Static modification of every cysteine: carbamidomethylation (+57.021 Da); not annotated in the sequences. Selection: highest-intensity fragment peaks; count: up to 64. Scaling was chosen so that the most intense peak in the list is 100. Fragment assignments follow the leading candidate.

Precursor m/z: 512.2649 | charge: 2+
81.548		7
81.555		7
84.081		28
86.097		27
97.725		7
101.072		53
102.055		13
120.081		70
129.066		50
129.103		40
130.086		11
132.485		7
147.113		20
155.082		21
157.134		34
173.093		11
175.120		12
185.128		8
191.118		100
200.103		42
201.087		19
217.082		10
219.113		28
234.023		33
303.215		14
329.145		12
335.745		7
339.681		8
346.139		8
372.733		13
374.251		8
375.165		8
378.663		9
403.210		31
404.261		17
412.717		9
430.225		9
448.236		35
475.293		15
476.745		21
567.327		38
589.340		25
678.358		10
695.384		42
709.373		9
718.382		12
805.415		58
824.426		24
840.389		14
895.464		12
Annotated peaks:
m/z 147.113: y1
m/z 303.215: y2
m/z 404.261: y3
m/z 567.327: y4
m/z 695.384: y5
m/z 824.426: y6
m/z 412.717: y6^2
m/z 895.464: y7
m/z 448.236: y7^2
m/z 129.066: b2
m/z 200.103: b3
m/z 329.145: b4
m/z 129.103: y1-18
m/z 130.086: y1-17
m/z 678.358: y5-17
m/z 339.681: y5-17^2
m/z 101.072: a2
m/z 84.081: imm(K-17)
m/z 102.055: imm(E)
Likeliest peptide: GAAEQYTRK
Confidence: very strong, 99%
Calculated monoisotopic mass: 1022.5145 Da; Precursor mass error: +0.7 ppm; Cleavages seen: 7 of 8; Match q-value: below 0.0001; Order taken from the database: G1-A2
Probably mixed in: AFSENTKAR, 2+, precursor 512.27. Ions: y1 175.120, b2 219.113, y3 374.251, y5 589.340, y6 718.382, y7 805.415

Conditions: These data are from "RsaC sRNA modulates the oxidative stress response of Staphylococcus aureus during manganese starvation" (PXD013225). Sample organism: Staphylococcus aureus. Recorded for this sample: material: cytoplasmic proteins; method: label-free nanoLC-MS/MS. enzyme=trypsin.